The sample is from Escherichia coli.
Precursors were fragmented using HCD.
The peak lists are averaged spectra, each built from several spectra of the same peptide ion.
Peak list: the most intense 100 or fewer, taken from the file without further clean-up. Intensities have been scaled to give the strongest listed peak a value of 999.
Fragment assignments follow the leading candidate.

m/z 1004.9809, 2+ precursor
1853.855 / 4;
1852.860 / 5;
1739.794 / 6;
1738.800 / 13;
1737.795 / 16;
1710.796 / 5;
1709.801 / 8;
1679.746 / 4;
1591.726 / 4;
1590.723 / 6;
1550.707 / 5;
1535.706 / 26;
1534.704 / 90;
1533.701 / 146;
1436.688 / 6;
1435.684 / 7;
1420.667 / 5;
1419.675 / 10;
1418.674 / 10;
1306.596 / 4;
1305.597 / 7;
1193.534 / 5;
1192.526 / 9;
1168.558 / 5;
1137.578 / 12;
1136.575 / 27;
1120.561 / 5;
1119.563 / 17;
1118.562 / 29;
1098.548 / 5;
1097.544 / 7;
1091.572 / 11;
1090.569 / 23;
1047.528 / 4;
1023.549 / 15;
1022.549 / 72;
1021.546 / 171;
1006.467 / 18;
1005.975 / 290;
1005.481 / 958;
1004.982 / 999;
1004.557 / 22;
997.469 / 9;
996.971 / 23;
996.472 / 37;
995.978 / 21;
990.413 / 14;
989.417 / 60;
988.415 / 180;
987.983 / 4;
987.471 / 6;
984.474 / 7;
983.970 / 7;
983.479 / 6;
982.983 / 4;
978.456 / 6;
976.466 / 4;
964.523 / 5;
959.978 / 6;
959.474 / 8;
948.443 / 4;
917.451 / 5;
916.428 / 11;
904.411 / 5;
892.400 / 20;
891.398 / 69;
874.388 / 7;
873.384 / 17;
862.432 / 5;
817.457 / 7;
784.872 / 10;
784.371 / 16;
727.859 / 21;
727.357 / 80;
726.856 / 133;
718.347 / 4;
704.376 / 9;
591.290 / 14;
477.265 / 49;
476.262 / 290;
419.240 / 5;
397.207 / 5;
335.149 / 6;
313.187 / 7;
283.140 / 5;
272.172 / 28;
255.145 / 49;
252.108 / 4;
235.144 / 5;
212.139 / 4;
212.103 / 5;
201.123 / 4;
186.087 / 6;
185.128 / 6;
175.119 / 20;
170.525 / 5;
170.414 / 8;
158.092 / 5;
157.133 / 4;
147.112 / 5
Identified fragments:
1004.98: precursor++
1005.48: precursor++ isotope
1005.98: precursor++ 2nd isotope
476.26: y4
988.42: b8
1021.55: y9
1533.70: b13
726.86: y12++
1534.70: b13 isotope
727.36: y12++ isotope
1022.55: y9 isotope
989.42: b8 isotope
255.15: y2-NH3
477.27: y4 isotope
996.47: precursor-NH3++
1118.56: y10-H2O
272.17: y2
1136.58: y10
1535.71: b13 2nd isotope
996.97: precursor-NH3++ isotope
995.98: precursor-H2O++
727.86: y12++ 2nd isotope
175.12: y1
1006.47: precursor++ 3rd isotope
873.38: b7
1119.56: y10-H2O isotope
1737.80: b15
784.37: y13++
1023.55: y9 2nd isotope
591.29: y5
990.41: b8 2nd isotope
1738.80: b15 isotope
1137.58: y10 isotope
1418.67: b12
784.87: y13++ isotope
1419.68: b12 isotope
997.47: precursor-NH3++ 2nd isotope
704.38: y6
1709.80: a15
874.39: b7 isotope
817.46: y7
313.19: b3
1435.68: y12-NH3
1305.60: b11
1590.72: b14
1436.69: y12-NH3 isotope
185.13: b2
1739.79: b15 2nd isotope
964.52: y8
158.09: y1-NH3
1420.67: b12 2nd isotope
1550.71: y13-NH3
1710.80: a15 isotope
1120.56: y10-H2O 2nd isotope
904.41: y15-NH3++
419.24: y3
1679.75: y14-NH3
948.44: y16++
157.13: a2
1591.73: b14 isotope
718.35: y12-NH3++
1306.60: b11 isotope
Top hit: IAQEDC[+57.0215]RN[+0.9840]GFLLDGFPR
Estimated confidence: 99%
Modified residues: carbamidomethylation on C6 and deamidation on N8
Formula: C87H133N25O28S
Theoretical neutral mass: 2007.9473 Da
Bonds covered: 15 of 16
Protein match: Adenylate kinase (adk, P69441)
Protein's organism: Escherichia coli